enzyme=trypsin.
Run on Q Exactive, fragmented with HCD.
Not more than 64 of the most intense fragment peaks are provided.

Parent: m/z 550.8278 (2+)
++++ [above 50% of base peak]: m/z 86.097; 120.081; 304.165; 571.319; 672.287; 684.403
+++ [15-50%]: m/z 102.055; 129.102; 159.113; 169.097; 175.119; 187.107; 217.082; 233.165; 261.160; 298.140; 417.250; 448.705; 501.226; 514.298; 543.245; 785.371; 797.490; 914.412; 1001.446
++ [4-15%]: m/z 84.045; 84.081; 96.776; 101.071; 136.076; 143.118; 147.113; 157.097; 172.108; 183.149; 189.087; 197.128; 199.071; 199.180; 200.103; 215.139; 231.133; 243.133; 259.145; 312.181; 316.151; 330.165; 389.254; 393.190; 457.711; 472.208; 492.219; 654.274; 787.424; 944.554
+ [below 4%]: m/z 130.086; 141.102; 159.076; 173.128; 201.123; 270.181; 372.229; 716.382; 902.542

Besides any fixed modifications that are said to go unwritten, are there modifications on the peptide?
No, there is none to report.

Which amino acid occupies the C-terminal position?
The residue is arginine (R).

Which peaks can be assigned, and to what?
175.119 -> y1, 514.298 -> y4, 571.319 -> y5, 944.554 -> y8, 157.097 -> b2, 304.165 -> b3, 417.250 -> b4, 684.403 -> b7, 797.490 -> b8, 129.102 -> a2, 389.254 -> a4, 215.139 -> internal LE-CO, 233.165 -> internal FL-CO, 243.133 -> internal LE, 261.160 -> internal FL, 84.045 -> imm E-H2O, 86.097 -> imm L/I, 102.055 -> imm E, 120.081 -> imm F

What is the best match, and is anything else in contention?
1. GVFLIGPLER [almost certain]

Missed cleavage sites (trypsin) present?
Zero.